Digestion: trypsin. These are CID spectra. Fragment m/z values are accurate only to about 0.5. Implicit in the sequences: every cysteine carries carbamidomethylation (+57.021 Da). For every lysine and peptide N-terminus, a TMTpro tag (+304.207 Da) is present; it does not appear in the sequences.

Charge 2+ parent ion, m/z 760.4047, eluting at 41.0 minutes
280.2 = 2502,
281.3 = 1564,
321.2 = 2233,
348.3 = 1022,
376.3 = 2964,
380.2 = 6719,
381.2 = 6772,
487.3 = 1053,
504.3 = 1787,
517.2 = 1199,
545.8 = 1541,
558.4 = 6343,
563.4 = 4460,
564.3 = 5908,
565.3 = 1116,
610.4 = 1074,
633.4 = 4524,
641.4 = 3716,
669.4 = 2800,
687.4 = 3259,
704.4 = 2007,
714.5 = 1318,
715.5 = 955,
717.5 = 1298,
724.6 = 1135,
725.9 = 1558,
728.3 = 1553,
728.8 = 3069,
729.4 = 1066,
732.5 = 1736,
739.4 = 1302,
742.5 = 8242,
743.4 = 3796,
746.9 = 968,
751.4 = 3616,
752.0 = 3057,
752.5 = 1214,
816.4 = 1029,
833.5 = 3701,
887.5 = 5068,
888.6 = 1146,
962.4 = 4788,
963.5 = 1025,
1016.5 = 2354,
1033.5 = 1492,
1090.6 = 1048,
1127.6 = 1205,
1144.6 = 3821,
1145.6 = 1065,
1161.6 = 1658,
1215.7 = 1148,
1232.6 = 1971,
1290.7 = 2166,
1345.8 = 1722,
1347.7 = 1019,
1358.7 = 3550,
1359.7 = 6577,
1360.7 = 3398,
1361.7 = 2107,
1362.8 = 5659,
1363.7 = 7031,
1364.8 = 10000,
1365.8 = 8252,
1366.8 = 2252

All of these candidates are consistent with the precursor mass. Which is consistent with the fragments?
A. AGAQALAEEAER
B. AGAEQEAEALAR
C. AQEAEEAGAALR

(C)
Tally of matched b and y ions: 11 for A, 10 for B and 18 for C.

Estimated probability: 99%
Peak identities:
a1: 348.3
b1: 376.3
y5 or b2-NH3: 487.3
b2: 504.3
y6: 558.4
b3: 633.4
y7-H2O: 669.4
y7: 687.4
b4: 704.4
precursor-H2O(2+): 751.4
y8 or b5-NH3: 816.4
b5: 833.5
y9: 887.5
y9 13C: 888.6
b6: 962.4
b6 13C: 963.5
y10: 1016.5
b7: 1033.5
b8: 1090.6
y11: 1144.6
y11 13C: 1145.6
b9: 1161.6
b10-NH3: 1215.7
b10: 1232.6
b11: 1345.8